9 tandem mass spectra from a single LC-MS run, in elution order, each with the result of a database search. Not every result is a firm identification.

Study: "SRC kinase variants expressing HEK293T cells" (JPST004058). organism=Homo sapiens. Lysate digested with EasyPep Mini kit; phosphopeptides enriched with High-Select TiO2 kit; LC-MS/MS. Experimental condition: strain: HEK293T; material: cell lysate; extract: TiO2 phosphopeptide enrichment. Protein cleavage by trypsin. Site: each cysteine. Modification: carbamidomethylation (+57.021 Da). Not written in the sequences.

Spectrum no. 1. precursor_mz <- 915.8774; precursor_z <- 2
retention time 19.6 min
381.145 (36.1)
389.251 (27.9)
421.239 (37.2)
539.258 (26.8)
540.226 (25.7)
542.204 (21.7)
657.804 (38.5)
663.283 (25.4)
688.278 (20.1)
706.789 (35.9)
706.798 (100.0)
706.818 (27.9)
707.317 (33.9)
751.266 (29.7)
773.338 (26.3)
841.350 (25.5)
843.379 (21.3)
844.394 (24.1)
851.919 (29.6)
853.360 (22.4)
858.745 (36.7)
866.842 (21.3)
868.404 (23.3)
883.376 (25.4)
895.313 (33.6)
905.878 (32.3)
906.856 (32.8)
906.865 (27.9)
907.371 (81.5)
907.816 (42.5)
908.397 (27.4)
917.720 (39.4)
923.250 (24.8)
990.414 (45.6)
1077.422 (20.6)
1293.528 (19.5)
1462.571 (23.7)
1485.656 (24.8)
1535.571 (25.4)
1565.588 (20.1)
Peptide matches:
1) GAHSQGESSPCTY(ph)ITR - 50%
2) GAHSQGESSPCT(ph)YITR - 5%
Annotated peaks for the first candidate: precursor-NH3++ at 907.371, y7 at 990.414, y3 at 389.251, precursor-H2O++ at 906.865, b9 at 841.350, y10 at 1293.528

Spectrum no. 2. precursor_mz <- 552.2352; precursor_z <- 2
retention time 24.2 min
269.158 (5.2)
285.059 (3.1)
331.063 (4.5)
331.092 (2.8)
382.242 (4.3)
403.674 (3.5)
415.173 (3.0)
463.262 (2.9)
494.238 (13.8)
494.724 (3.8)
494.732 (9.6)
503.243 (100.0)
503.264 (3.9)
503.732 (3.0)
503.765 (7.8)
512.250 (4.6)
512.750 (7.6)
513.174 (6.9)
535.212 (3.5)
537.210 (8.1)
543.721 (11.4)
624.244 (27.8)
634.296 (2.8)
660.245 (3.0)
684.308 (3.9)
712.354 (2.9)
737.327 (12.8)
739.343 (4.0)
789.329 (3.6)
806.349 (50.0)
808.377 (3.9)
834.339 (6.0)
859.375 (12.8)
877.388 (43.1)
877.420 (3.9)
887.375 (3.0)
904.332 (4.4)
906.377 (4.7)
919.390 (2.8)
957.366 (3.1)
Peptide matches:
1) KAS(ph)ISY(ph)FK - 99%
Chemical formula: C45H72N10O18P2; Share of listed intensity explained: 70%; Cleavages seen: 5 of 7; Residues whose order the peaks leave open: K1-A2, Y6-F7
Annotated peaks: precursor-H3PO4++ at 503.243, y6-H3PO4 at 806.349, y7-H3PO4 at 877.388, y4 at 624.244, y5 at 737.327, b7-H3PO4 at 859.375, precursor-NH3++ at 543.721, y3 at 537.210, b3-H3PO4 at 269.158, y6 at 904.332, b4-H3PO4 at 382.242, y6-H3PO4++ at 403.674, b7 at 957.366

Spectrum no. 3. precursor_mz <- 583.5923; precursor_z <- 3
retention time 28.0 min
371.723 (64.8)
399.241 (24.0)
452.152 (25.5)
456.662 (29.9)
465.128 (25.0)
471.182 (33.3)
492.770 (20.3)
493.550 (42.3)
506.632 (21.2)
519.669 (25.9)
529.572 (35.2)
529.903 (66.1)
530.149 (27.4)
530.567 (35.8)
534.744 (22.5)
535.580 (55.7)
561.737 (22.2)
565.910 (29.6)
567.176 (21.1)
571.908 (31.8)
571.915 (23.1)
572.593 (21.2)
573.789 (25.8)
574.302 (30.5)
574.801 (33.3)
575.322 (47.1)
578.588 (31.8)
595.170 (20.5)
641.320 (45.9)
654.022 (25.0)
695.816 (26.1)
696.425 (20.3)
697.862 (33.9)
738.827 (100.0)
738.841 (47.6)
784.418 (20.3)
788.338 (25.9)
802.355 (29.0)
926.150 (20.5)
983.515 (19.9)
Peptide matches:
1) GSQSY(ph)YTVAHAISER - 60%
2) GSQSYY(ph)TVAHAISER - 25%
Annotated peaks for the first candidate: y12++ at 738.827, y5 at 575.322, y10++ at 573.789, y9 at 983.515

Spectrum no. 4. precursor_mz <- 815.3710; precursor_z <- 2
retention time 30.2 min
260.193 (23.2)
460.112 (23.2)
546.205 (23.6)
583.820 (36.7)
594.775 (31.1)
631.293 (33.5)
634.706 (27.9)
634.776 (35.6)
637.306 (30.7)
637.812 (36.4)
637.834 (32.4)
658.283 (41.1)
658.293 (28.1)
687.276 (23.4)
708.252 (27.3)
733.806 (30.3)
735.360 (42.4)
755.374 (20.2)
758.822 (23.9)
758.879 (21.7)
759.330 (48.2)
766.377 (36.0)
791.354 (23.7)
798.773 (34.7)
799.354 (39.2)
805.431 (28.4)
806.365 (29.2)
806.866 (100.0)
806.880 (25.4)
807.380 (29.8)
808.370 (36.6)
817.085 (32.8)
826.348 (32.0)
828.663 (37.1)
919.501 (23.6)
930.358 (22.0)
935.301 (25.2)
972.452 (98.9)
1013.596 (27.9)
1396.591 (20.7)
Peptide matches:
1) LY(ph)STIRPY(ph)LESK - 65%
2) LY(ph)S(ph)TIRPYLESK - 10%
3) LYS(ph)TIRPY(ph)LESK - 5%
Annotated peaks for the first candidate: y7 at 972.452, b5 at 658.283, y10++ iso1 at 637.812, precursor-H3PO4++ at 766.377, y10++ at 637.306, b11-NH3++ at 733.806, precursor-H2O++ at 806.365, y11++ at 758.822, b10 at 1396.591

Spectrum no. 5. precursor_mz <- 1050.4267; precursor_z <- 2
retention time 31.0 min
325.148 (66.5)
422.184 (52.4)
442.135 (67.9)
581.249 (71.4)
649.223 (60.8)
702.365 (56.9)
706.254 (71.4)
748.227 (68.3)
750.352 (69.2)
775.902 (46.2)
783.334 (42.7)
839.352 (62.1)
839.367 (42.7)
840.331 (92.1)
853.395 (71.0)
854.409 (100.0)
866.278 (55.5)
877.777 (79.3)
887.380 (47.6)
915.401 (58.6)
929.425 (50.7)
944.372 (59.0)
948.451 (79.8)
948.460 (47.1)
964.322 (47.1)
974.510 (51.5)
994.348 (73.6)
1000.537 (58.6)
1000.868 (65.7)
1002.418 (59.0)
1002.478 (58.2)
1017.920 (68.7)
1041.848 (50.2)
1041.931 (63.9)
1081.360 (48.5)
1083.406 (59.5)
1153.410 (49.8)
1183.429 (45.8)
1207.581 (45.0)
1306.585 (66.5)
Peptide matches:
1) EM(ox)FPY(ph)EASTPTGISASCR - 90%
Chemical formula: C85H131N22O34PS2; Share of listed intensity explained: 8%; Cleavages seen: 4 of 17; Residues whose order the peaks leave open: E1-E6, S8-T9, P10-A15, S16-R18
Annotated peaks: y3 at 422.184, y9 at 948.460, b7 at 964.322, y12 at 1207.581

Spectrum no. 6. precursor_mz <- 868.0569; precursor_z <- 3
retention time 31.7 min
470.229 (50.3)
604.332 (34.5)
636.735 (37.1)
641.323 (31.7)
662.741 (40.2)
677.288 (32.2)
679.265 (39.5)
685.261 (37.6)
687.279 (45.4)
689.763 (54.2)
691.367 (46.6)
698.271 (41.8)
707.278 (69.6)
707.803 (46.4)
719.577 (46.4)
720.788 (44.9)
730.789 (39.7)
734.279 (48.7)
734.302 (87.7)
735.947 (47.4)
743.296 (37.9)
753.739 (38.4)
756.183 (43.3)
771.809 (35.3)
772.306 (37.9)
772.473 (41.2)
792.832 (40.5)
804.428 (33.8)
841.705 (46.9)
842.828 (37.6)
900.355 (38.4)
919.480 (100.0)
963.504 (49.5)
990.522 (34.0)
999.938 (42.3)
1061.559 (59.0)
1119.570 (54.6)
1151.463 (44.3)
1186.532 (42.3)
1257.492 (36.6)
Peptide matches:
1) TEY(ph)FAQHEQGAAAGAADISTLDQK - 80%
2) T(ph)EYFAQHEQGAAAGAADISTLDQK - 5%
Annotated peaks for the first candidate: y8 at 919.480, b12++ at 707.278, y10 at 1061.559, b13-NH3++ at 734.279, y6 at 691.367, b19++ at 999.938, y22++ at 1186.532, b12-H2O++ at 698.271, b11-H2O++ at 662.741, y5 at 604.332, y9 at 990.522

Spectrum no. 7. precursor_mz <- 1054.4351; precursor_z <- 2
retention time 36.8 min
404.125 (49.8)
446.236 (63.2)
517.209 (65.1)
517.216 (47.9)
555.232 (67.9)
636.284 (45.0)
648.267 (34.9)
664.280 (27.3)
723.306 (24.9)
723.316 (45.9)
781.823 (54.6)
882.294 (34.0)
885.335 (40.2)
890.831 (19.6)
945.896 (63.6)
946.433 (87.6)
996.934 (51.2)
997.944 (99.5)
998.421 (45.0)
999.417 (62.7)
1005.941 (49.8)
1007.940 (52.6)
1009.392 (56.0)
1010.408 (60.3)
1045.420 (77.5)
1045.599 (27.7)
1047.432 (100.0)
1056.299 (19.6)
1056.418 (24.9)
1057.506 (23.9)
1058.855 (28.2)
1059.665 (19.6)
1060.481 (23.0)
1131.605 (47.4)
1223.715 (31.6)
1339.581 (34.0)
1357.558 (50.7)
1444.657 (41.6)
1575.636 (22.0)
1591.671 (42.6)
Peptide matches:
1) CGEGLFSEETLNDTSGS(ph)PK - 55%
2) CGEGLFSEETLNDTS(ph)GSPK - 20%
3) CGEGLFSEETLNDT(ph)SGSPK - 10%
Annotated peaks for the first candidate: precursor-H2O++ at 1045.420, b5 at 517.209, y17++ at 945.896, b9 at 1009.392, y12 at 1357.558, b4 at 404.125, a6 at 636.284, y9 at 998.421, y14 at 1591.671, y8 at 885.335, b6 at 664.280

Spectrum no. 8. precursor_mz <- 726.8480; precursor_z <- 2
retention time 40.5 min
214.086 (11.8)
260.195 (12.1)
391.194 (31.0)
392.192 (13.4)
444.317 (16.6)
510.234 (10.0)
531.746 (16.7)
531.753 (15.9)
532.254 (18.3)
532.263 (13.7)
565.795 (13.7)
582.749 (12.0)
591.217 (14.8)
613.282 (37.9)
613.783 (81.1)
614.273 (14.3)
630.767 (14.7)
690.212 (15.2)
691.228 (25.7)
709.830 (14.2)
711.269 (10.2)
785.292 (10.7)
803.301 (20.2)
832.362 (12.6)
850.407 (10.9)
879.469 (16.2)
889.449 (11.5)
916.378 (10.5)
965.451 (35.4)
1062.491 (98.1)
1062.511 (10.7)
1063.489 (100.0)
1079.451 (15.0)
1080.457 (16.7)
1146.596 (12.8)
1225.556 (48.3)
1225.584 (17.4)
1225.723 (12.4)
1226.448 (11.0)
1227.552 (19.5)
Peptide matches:
1) VQYPDY(ph)YAIIK - 65%
2) VQYPDYY(ph)AIIK - 30%
Annotated peaks for the first candidate: y8 iso1 at 1063.489, y8 at 1062.491, y9 at 1225.556, y9++ at 613.282, y7 at 965.451, b3 at 391.194, int. PDY(ph)YAI at 803.301, y8++ at 531.746, y4 at 444.317, int. PDY(ph)YA at 690.212, int. Y(ph)YAI at 591.217, y2 at 260.195, y6 at 850.407

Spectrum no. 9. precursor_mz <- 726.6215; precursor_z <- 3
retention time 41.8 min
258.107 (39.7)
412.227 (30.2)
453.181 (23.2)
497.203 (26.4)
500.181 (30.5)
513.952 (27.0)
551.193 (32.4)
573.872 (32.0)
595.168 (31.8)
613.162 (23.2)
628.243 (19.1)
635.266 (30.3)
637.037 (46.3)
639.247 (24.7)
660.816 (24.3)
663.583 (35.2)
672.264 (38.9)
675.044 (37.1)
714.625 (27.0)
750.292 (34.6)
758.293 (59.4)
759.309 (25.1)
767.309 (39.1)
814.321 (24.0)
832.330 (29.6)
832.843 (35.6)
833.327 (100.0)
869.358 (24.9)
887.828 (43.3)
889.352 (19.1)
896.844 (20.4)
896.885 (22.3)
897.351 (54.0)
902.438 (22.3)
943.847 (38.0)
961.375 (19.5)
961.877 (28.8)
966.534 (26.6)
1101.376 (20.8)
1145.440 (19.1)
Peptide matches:
1) EQQEMQQMY(ph)DMIMQHK - 90%
Chemical formula: C86H137N24O32PS4; Share of listed intensity explained: 22%; Cleavages seen: 5 of 15; Residues whose order the peaks leave open: E1-Q2, M5-M8, Y9-M13, Q14-K16
Annotated peaks: y11-NH3++ at 758.293, y13-H2O++ at 887.828, b2 at 258.107, y3 at 412.227, y12++ at 832.330, b4-H2O at 497.203, y13++ at 896.844, b5-H2O at 628.243, y8 at 1145.440